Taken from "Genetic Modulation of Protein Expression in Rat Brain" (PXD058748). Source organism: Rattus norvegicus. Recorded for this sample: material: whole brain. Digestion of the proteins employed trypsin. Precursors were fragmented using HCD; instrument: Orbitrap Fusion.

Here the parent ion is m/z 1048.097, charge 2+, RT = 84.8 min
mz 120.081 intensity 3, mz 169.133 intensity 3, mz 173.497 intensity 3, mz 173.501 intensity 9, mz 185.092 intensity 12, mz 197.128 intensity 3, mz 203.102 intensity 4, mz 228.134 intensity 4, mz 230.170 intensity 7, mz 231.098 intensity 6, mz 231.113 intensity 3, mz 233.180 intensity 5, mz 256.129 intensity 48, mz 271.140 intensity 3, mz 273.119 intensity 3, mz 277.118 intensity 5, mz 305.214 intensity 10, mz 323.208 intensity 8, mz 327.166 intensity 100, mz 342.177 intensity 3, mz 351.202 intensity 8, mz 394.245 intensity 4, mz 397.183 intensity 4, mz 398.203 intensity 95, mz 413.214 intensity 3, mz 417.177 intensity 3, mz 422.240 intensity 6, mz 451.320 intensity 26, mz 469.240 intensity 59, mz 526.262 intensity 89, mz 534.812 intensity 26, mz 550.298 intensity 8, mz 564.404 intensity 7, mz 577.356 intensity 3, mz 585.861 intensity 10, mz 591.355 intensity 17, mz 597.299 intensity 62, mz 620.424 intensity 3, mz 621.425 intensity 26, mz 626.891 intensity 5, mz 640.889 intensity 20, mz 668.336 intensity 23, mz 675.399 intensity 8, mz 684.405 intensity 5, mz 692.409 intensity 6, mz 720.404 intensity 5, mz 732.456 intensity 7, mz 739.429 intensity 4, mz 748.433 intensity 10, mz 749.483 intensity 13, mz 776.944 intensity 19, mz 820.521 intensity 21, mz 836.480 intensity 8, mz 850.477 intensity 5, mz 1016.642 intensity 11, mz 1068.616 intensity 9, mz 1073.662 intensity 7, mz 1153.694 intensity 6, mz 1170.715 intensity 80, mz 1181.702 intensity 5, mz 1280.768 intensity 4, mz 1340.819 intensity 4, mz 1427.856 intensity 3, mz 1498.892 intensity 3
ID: [Acetyl]-AAAAAAGAASGLPGPVAQGLK[TMTpro]
Confidence: 99%
PTMs: acetylation on the N-terminus and a TMTpro tag on K21; Share of listed intensity explained: 76%; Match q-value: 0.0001; Source protein: Importin 9 (Ipo9, D4A857); Organism: Rattus norvegicus; Order not shown by the fragments: A1-A2, G11-L12, P15-V16
Peak assignments: 169.133 = internal PV-CO | 185.092 = b2 | 197.128 = internal PV | 228.134 = a3 | 256.129 = b3 | 271.140 = internal AAAG | 305.214 = whole tag | 327.166 = b4 | 351.202 = internal PGPV | 398.203 = b5 | 422.240 = internal PGPVA | 451.320 = y1 | 469.240 = b6 | 526.262 = b7 | 550.298 = internal PGPVAQ | 564.404 = y2 | 597.299 = b8 | 621.425 = y3 | 668.336 = b9 | 732.456 = y4-NH3 | 749.483 = y4 | 820.521 = y5 | 1016.642 = y7 | 1073.662 = y8 | 1153.694 = y9-NH3 | 1170.715 = y9 | 1340.819 = y11 | 1427.856 = y12 | 1498.892 = y13